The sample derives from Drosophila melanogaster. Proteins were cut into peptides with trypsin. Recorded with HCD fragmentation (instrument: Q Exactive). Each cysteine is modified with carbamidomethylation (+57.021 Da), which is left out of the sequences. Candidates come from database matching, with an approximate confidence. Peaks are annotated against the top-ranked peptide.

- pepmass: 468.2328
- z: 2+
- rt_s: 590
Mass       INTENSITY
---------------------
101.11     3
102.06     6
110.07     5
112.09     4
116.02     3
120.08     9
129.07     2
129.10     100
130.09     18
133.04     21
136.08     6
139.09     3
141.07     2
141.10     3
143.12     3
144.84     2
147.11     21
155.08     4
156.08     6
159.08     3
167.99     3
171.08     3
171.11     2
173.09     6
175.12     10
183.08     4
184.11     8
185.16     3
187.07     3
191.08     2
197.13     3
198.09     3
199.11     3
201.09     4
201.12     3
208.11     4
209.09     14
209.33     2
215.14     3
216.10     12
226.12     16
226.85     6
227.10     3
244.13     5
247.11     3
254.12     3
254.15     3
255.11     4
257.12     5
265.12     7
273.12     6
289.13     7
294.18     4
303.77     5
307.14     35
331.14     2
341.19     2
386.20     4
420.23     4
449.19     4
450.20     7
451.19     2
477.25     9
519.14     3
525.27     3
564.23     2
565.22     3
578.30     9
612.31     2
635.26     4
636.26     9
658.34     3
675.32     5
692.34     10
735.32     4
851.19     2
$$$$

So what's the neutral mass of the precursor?
934.451 Da, which is the difference m/z − 1.00728 multiplied by 2.

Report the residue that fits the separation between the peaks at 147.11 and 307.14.
Peak-to-peak difference 160.03; matches cysteine (C) with carbamidomethylation, residue mass 160.03.

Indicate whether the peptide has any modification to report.
No, there is none to report.

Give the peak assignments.
101.11 = K immonium | 129.10 = y1-H2O+ | 130.09 = y1-NH3+ | 133.04 = C(cam) immonium | 147.11 = y1+ | 226.12 = b2-H2O+ | 227.10 = b2-NH3+ | 244.13 = b2+ | 255.11 = int NTG-H2O | 273.12 = int NTG | 289.13 = y2-H2O+ | 307.14 = y2+ | 386.20 = int NTGL | 420.23 = y3+ | 477.25 = y4+ | 578.30 = y5+ | 692.34 = y6+

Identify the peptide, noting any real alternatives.
* DKNTGLCK: very strong

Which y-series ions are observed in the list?
y1, y2, y3, y4, y5 and y6.

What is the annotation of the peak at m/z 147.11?
The ion observed at m/z 147.11 is y1+. It represents the last residue (K), charge 1+.

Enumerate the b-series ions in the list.
b2.

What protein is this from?
Eukaryotic translation initiation factor 3 subunit G-1 (eIF3g1, Q9W4X7), residues 222 to 229.